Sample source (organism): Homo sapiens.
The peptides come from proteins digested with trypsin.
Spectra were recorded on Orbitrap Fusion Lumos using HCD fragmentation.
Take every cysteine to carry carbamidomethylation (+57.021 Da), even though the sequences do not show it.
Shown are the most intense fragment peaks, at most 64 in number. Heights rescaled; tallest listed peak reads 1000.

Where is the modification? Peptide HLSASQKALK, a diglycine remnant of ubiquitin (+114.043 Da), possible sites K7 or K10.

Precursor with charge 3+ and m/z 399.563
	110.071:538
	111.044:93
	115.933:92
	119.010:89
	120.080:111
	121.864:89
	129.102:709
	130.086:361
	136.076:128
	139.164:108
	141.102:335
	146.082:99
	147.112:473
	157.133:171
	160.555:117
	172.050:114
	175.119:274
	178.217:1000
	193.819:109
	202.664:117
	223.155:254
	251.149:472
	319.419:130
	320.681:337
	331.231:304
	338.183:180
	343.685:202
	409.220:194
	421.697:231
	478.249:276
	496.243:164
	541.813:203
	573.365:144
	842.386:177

The modification lies on K7, hence HLSASQK(gg)ALK. Putting the modification on K7 matches y(1) at 147.112 and y(3) at 331.231; putting it on K10 does not.

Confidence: very high
Fragment ions: 129.102 (y(1)-18), 110.071 (H immonium), 147.112 (y(1)), 251.149 (b(2)), 130.086 (y(1)-17), 331.231 (y(3)), 478.249 (b(5)-18), 223.155 (a(2)), 409.220 (b(4)), 338.183 (b(3)), 496.243 (b(5)), 573.365 (y(4))